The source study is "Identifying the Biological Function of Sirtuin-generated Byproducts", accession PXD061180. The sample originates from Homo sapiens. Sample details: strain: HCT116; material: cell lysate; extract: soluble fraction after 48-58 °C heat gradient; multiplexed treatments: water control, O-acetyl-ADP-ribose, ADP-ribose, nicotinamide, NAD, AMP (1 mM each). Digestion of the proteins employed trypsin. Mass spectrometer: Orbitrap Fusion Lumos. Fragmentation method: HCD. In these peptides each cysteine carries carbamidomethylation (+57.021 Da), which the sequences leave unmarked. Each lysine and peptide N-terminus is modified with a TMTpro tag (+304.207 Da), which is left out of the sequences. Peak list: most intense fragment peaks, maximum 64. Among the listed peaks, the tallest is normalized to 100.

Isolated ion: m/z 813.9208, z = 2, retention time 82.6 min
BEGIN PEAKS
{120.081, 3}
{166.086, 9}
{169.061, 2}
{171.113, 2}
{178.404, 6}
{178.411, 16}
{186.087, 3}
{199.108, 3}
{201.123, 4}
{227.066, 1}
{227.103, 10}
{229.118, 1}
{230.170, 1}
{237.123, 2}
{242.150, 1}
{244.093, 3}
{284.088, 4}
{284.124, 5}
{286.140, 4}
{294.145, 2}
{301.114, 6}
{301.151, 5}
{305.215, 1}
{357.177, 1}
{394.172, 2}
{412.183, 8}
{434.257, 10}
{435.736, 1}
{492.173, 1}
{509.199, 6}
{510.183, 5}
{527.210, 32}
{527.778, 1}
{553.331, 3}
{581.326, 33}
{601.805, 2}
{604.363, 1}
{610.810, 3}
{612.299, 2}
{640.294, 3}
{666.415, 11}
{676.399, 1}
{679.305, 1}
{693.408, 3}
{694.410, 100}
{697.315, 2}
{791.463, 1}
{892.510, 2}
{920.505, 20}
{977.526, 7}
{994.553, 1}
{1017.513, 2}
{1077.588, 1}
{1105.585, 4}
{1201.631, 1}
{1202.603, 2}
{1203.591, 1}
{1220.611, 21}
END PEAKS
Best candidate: EFLPEGQDIGAF (prob. 99%)
Chemical formula: C69[13C]7H112N14[15N]2O23
Calculated monoisotopic mass: 1625.8262 Da
Matched intensity: 82%
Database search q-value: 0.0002
Species: Homo sapiens
Residues whose order the peaks leave open: none
Identified fragments: 120.08 imm. F, 166.09 y1+, 171.11 internal-IG, 186.09 internal-GQ, 199.11 internal-PE-CO, 201.12 internal-DI-CO, 227.10 internal-PE, 229.12 internal-DI, 237.12 y2+, 242.15 internal-IGA, 244.09 internal-QD, 284.12 internal-PEG, 286.14 internal-DIG, 294.15 y3+, 301.11 internal-GQD, 305.22 tag ion, 357.18 internal-QDI, 412.18 internal-PEGQ, 434.26 b1+, 527.21 internal-PEGQD, 553.33 a2+, 581.33 b2+, 640.29 internal-PEGQDI, 666.42 a3+, 676.40 b3-H2O+, 694.41 b3+, 791.46 b4+, 892.51 a5+, 920.51 b5+, 977.53 b6+, 1077.59 a7+, 1105.59 b7+, 1202.60 b8-H2O+, 1203.59 b8-NH3+, 1220.61 b8+